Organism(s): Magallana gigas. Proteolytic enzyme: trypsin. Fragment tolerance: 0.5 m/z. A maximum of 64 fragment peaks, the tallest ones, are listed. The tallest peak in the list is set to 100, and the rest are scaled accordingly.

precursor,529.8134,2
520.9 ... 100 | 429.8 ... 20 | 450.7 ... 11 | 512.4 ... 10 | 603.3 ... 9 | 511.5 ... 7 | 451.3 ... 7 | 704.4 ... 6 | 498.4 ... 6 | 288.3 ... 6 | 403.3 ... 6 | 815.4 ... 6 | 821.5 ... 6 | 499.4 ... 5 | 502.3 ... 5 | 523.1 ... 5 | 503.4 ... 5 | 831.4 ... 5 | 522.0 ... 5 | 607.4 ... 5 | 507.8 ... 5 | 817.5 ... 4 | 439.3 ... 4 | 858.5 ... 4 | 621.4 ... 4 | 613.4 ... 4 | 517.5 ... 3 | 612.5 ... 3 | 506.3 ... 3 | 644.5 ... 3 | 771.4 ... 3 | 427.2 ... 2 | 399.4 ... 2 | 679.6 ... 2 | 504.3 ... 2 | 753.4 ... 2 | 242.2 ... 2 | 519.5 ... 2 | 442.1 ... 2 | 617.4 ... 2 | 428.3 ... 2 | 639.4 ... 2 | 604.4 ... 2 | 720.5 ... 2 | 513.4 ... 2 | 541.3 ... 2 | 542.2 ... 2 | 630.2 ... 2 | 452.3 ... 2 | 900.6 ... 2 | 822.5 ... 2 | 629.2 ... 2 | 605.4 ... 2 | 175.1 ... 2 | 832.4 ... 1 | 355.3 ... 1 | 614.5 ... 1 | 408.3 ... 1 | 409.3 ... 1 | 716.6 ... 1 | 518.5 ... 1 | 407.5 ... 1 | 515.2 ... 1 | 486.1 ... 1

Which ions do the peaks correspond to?
520.9 parent-H2O++, 603.3 y5, 704.4 y6, 288.3 y2, 403.3 y3, 502.3 y4, 817.5 y7, 439.3 b4-NH3, 771.4 b7, 753.4 b7-H2O, 242.2 b2, 604.4 y5 M+1

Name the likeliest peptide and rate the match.
QLLTTVDLR
Match probability: 0.99
Close rivals: nothing close

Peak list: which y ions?
y2, y3, y4, y5, y6 and y7.

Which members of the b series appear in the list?
b2 and b7.

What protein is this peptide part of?
Solute carrier family 2, facilitated glucose transporter member 1 (CGI_10027842, K1QTP5), residues 343 to 351 (other genes whose proteins hold it: 1).